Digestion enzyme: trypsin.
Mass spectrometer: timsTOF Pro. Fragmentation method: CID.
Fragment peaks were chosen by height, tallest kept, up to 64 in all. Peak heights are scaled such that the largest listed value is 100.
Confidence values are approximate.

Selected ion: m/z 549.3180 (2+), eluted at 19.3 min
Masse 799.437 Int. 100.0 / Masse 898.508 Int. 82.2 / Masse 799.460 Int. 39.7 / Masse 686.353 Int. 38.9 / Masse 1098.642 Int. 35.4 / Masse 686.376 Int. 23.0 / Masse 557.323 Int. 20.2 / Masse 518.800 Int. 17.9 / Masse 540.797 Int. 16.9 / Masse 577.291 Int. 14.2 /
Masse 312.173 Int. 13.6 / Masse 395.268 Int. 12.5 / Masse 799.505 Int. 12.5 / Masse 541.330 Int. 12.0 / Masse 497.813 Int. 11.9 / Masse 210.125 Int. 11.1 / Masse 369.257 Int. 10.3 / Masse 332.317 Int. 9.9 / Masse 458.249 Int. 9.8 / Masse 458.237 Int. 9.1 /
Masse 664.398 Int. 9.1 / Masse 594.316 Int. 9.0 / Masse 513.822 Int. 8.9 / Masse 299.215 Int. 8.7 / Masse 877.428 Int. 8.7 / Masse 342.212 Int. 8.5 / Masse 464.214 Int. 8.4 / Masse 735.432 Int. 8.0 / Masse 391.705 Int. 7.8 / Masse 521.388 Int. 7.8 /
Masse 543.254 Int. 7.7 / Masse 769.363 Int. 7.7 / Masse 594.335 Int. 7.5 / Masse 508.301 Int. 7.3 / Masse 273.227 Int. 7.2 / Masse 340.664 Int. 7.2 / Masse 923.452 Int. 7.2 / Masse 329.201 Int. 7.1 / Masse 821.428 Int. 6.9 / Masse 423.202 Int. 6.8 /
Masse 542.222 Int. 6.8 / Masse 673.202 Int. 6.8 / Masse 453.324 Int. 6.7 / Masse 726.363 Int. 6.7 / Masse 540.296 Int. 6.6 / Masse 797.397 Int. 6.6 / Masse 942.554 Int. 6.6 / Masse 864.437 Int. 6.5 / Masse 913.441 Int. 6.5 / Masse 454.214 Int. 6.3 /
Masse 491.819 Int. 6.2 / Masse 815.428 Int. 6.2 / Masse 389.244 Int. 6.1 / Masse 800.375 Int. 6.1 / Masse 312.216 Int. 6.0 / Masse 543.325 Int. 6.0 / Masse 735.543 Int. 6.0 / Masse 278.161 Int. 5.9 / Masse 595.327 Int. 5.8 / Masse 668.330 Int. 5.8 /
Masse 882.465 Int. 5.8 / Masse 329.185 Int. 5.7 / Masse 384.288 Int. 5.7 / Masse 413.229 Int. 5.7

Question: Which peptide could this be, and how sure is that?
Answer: AKVIEVEGPR
Confidence in the match: 99%

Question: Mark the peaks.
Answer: 329.20 is y3 +GPR, 458.24 is y4 +E, 686.35 is y6 +EV, 799.44 is y7 +I, 898.51 is y8 +V, 299.22 is b3 +AKV, 312.17 is y3-NH3, 391.71 is y7-NH3++, 395.27 is b4-NH3